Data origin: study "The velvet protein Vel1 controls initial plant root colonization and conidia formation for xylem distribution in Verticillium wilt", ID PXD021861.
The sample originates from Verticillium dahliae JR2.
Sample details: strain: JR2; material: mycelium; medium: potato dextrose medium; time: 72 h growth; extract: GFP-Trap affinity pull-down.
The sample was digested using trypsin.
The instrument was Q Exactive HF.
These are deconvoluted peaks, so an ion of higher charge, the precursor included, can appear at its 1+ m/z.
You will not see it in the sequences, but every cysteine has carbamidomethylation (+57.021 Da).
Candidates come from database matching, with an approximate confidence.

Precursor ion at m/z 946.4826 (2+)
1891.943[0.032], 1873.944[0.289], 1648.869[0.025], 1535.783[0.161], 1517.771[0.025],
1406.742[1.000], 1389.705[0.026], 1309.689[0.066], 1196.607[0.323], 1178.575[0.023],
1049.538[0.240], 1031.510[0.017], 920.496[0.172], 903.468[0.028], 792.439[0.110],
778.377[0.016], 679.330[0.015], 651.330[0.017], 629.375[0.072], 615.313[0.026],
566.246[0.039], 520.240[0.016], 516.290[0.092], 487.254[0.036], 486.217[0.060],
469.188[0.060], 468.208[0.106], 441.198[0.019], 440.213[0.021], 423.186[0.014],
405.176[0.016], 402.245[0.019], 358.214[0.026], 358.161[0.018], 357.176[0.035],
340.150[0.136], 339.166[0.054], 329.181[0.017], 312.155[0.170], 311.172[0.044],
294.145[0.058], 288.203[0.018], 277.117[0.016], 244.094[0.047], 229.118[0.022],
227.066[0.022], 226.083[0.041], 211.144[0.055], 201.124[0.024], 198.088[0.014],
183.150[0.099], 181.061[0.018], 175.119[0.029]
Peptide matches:
  QN[Deamidated]LEPLFEQYINNLR, 98%
Modified residues: deamidation on N2 | Molecular formula: C85H130N22O27 | Calculated mass: 1890.9476 Da | Bonds covered: 13 of 14 | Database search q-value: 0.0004
Explained peaks: y1 = 175.119, int(PL-CO) = 183.150, int(N[Deamidated]L-CO) = 201.124, int(PL) = 211.144, b2-H2O = 226.083, b2-NH3 = 227.066, int(N[Deamidated]L) = 229.118, b2 = 244.094, int(FE) = 277.117, y2 = 288.203, a3 = 329.181, b3-H2O = 339.166, b3-NH3 = 340.150, b3 = 357.176, int(N[Deamidated]LE) = 358.161, int(PLF) = 358.214, y3 = 402.245, int(FEQ) = 405.176, b4-H2O = 468.208, b4-NH3 = 469.188, b4 = 486.217, int(EPLF) = 487.254, y4 = 516.290, b5-NH3 = 566.246, int(PLFEQ) = 615.313, y5 = 629.375, b6-NH3 = 679.330, int(PLFEQY) = 778.377, y6 = 792.439, y7-NH3 = 903.468, y7 = 920.496, y8 = 1049.538, y9 = 1196.607, y10 = 1309.689, y11-NH3 = 1389.705, y11 = 1406.742, y12-H2O = 1517.771, y12 = 1535.783, y13 = 1648.869, precursor = 1891.943